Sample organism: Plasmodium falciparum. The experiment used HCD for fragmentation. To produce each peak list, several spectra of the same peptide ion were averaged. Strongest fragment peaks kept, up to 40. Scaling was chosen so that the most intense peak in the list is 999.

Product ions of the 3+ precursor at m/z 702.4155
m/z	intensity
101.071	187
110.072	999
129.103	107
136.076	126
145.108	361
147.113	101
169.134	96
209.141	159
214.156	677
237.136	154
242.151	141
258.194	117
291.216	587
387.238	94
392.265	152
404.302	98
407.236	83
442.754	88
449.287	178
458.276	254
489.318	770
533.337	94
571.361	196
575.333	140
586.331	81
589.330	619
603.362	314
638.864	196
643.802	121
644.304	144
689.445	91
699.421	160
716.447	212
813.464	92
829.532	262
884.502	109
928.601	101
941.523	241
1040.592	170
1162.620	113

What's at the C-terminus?
Lysine, K.

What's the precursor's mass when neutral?
The expression (m/z − 1.00728) × 3 evaluates to 2104.225 Da.

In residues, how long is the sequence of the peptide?
It contains 17 residues.

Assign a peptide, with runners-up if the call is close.
[iTRAQ4plex]-IEALQNAGVHVILNPTK[iTRAQ4plex] (99%)

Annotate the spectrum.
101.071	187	Imm-Q
110.072	999	Imm-H
129.103	107	?
136.076	126	?
145.108	361	tag ion
147.113	101	?
169.134	96	?
209.141	159	int VH-CO
214.156	677	int LQ-CO
237.136	154	int VH
242.151	141	int LQ
258.194	117	b1
291.216	587	y1
387.238	94	b2
392.265	152	y2
404.302	98	?
407.236	83	?
442.754	88	?
449.287	178	int VHVI
458.276	254	b3
489.318	770	y3
533.337	94	y8^2
571.361	196	b4
575.333	140	?
586.331	81	y4-NH3
589.330	619	b10^2
603.362	314	y4
638.864	196	b11^2
643.802	121	?
644.304	144	?
689.445	91	?
699.421	160	b5
716.447	212	y5
813.464	92	b6
829.532	262	y6
884.502	109	b7
928.601	101	y7
941.523	241	b8
1040.592	170	b9
1162.620	113	?

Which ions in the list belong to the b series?
b1, b2, b3, b4, b5, b6, b7, b8, b9, b10 and b11.

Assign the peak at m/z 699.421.
m/z 699.421 is due to b5, that is, the first 5 residues (IEALQ), charge 1+.